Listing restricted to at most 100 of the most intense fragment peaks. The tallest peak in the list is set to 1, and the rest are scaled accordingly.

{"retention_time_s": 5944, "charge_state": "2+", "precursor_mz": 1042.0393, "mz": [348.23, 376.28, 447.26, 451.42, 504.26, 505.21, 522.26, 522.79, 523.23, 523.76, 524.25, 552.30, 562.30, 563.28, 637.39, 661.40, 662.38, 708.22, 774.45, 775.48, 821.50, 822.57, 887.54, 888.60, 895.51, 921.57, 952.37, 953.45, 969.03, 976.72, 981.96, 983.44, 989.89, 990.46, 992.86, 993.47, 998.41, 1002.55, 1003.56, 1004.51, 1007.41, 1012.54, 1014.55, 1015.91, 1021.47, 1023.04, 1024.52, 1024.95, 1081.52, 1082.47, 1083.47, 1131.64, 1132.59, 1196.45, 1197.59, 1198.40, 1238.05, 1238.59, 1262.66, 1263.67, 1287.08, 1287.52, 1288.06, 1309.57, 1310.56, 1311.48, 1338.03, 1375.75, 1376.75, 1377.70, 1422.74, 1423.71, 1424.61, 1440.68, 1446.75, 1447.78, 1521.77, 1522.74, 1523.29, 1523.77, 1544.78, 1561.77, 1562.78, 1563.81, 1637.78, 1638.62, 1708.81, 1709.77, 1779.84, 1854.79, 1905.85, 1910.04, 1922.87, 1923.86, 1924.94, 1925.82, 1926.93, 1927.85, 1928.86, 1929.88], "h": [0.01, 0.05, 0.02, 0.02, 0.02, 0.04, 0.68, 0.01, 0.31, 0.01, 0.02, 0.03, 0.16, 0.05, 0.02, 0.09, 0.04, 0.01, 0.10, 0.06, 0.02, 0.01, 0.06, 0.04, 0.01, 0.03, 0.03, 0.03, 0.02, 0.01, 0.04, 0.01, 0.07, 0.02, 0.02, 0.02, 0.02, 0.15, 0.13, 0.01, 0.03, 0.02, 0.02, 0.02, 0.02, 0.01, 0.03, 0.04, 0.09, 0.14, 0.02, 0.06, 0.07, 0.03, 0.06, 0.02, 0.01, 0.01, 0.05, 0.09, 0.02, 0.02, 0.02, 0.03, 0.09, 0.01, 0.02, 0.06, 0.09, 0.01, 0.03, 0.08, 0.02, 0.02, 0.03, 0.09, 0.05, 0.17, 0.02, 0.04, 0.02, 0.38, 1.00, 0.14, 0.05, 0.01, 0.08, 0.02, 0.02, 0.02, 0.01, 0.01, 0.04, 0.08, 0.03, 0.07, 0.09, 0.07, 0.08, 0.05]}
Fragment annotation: y4 = 522.26; y8 = 952.37; y9 = 1081.52; y10 = 1196.45; y11 = 1309.57; y12 = 1422.74; y13 = 1521.77; b1 = 376.28; b2 = 447.26; b3 = 562.30; b4 = 661.40; b5 = 774.45; b6 = 887.54; b7 = 1002.55; b8 = 1131.64; b9 = 1262.66; b10 = 1375.75; b11 = 1446.75; b12 = 1561.77; y4-H2O = 504.26; y4-NH3 = 505.21; b12-NH3 = 1544.78; b3 isotope = 563.28; b4 isotope = 662.38; b5 isotope = 775.48; b6 isotope = 888.60
Sequence: [TMTpro]-AADVILDEMLADPSYR (99%)
Mods: a TMTpro tag on the N-terminus
Chemical formula: C85[13C]7H148N20[15N]2O30S
Calculated mass: 2082.0628 Da
Error: +0.6 ppm
Intensity explained: 37%
Species: Streptomyces formicae
Order taken from the database: P13-R16

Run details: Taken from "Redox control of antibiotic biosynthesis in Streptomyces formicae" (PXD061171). The sample derives from Streptomyces formicae. The sample: material: whole-cell biomass; medium: SFM agar; time: 5 days growth. The protease used was trypsin. Fragment spectra were generated by CID and measured on Orbitrap Eclipse. Fragment masses are of low resolution, good to about 0.5 m/z.